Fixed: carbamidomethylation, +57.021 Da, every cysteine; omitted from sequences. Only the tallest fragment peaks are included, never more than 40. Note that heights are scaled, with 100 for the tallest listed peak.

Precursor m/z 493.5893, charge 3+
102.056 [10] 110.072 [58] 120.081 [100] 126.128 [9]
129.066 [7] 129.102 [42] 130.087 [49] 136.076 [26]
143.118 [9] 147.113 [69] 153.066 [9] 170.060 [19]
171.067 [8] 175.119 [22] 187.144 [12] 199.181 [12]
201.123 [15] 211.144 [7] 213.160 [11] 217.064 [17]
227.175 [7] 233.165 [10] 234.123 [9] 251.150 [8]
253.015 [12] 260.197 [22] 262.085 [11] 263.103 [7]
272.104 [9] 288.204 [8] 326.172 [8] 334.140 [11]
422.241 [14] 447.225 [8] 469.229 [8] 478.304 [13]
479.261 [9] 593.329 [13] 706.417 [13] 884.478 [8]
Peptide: M(+15.99)NFLNHLDFAIK
ID confidence: high
Chemical formula: C68H103N17O18S
Error: +4.9 ppm
Share of listed intensity explained: 62%
Bond coverage: 8 of 11
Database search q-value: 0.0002
Organism: Caenorhabditis elegans
Residues whose order the peaks leave open: M1-N2, F3-L4, F9-A10
Explained peaks:
110.072,imm H
120.081,imm F
129.102,y1-H2O
130.087,y1-NH3
147.113,y1
251.150,HL internal
260.197,y2
262.085,b2
263.103,DF internal
334.140,DFA internal
422.241,y7++
447.225,LDFA internal
478.304,y4
479.261,y8++
593.329,y5
706.417,y6

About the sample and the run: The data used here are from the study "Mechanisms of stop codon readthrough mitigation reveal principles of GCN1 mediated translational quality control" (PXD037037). The study covers Caenorhabditis elegans and Homo sapiens. Protease: trypsin. Fragmentation: HCD; instrument: Q Exactive HF.